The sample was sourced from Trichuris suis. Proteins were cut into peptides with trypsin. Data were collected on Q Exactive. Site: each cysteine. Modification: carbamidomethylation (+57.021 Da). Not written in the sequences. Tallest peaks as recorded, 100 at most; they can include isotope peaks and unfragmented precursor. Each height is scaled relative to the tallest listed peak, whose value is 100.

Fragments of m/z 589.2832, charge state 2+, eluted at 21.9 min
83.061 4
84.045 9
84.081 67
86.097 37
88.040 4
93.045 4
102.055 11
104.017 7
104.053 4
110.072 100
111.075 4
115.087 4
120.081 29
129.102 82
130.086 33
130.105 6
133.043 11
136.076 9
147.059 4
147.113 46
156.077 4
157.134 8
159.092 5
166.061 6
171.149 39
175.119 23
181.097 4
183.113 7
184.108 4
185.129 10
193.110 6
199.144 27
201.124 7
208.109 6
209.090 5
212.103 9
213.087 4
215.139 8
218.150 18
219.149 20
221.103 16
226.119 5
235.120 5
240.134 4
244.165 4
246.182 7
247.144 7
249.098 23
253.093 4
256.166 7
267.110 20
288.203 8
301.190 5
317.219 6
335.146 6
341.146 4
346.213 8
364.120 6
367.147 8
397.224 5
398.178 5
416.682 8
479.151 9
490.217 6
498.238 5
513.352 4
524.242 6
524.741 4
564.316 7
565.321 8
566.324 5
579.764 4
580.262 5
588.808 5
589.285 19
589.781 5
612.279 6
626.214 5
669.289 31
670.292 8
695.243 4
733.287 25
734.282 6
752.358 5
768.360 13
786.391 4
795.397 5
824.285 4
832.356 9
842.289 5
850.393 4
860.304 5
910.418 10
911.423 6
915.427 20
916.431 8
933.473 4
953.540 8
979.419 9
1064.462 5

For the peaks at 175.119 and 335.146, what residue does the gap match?
A residue mass of 160.031, that of cysteine (C) with carbamidomethylation, matches the observed gap of 160.027.

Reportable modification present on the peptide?
Yes, modified as follows: oxidation on M7.

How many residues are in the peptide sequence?
Peptide length = 10 residues.

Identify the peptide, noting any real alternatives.
VVFVGGM(ox)HCR
Confidence in the match: strong
Alternative assignments: none in contention

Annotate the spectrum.
imm(M): 104.053
imm(H): 110.072
imm(H) M+1: 111.075
imm(F): 120.081
imm(C(cam)): 133.043
a2+: 171.149
y1+: 175.119
b2+: 199.144
y2+: 335.146
b3+: 346.213
y6++: 367.147
y7++: 416.682
y8++: 490.217
precursor++: 589.285
precursor++ M+1: 589.781
y6-CH4SO+: 669.289
y6-CH4SO+ M+1: 670.292
y6+: 733.287
y7-CH4SO+: 768.360
y7+: 832.356
y8-CH4SO+: 915.427
y8-CH4SO+ M+1: 916.431
y8+: 979.419